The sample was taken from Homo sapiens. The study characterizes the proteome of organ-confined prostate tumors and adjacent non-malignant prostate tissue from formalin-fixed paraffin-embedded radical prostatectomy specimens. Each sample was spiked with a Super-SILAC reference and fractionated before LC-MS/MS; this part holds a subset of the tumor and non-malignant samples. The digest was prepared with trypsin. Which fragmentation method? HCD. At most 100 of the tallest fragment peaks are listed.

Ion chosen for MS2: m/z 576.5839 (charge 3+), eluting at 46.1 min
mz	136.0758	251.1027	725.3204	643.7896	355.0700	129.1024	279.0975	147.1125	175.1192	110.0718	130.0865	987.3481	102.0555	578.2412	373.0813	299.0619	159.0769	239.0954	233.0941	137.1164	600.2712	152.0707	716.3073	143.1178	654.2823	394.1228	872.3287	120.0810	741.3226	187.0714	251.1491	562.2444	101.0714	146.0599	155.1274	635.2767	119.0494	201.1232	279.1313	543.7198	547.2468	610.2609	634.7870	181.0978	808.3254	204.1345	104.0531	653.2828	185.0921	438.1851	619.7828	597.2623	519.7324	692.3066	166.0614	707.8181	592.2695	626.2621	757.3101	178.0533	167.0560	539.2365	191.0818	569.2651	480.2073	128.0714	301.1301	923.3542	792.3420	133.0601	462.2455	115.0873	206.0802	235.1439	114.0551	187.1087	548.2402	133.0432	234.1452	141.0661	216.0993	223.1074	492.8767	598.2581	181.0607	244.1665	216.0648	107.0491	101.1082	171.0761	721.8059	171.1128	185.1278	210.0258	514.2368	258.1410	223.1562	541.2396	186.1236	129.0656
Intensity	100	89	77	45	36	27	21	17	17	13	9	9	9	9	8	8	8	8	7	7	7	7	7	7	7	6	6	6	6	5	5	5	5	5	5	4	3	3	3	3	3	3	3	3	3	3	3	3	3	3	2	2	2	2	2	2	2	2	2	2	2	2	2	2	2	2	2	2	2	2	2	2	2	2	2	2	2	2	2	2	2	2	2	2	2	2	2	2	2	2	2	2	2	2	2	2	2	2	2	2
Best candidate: DYYSSRSQSGGYSDR, 0.99
PTMs: none
Chemical formula: C71H102N22O29
Monoisotopic mass: 1726.7183 Da
Error: +6.7 ppm
Share of listed intensity explained: 51%
Species: Homo sapiens
Observed mass: 1726.730 Da
Annotated peaks:
mz,ion
175.12,y1
597.26,y5
654.28,y6
741.32,y7
600.27,y11^2
643.79,y12^2
725.32,y13^2
279.10,b2
548.24,y10-17^2
634.79,y12-18^2
635.28,y12-17^2
251.10,a2
216.10,int SQ
101.07,immonium Q
136.08,immonium Y